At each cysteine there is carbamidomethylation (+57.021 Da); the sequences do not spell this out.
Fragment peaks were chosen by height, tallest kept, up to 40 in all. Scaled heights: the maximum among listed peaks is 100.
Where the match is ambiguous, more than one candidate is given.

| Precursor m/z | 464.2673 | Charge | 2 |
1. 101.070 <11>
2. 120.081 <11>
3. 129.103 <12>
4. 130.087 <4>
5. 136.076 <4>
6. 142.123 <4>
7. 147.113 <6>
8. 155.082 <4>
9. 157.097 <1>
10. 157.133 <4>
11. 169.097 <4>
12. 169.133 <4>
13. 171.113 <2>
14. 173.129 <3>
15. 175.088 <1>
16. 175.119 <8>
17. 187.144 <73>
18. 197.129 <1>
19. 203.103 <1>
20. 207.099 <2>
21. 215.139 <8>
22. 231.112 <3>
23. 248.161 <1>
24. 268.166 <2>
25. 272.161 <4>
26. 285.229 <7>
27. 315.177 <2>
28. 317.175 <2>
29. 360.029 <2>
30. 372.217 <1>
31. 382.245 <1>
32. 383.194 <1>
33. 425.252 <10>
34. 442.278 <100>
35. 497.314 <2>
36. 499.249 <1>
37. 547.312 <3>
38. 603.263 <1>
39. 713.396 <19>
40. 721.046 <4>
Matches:
#1 TLGVDPGIR: very likely, 95%
Molecular formula: C40H70N12O13 | Monoisotopic mass: 926.5185 Da | Precursor mass error: +1.6 ppm | Share of listed intensity explained: 74% | Neutral mass: 926.520 Da
Peaks accounted for:
m/z 129.103: int(GV-CO)
m/z 155.082: int(PG)
m/z 157.097: int(GV)
m/z 171.113: int(LG)
m/z 175.119: y1
m/z 187.144: a2
m/z 197.129: b2-H2O
m/z 215.139: b2
m/z 268.166: int(PGI)
m/z 272.161: b3
m/z 383.194: int(DPGI)
m/z 425.252: y4-NH3
m/z 442.278: y4
m/z 713.396: y7

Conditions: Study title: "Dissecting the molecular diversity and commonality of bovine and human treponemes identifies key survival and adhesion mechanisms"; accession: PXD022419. Proteins were digested with trypsin. Acquired on Q Exactive.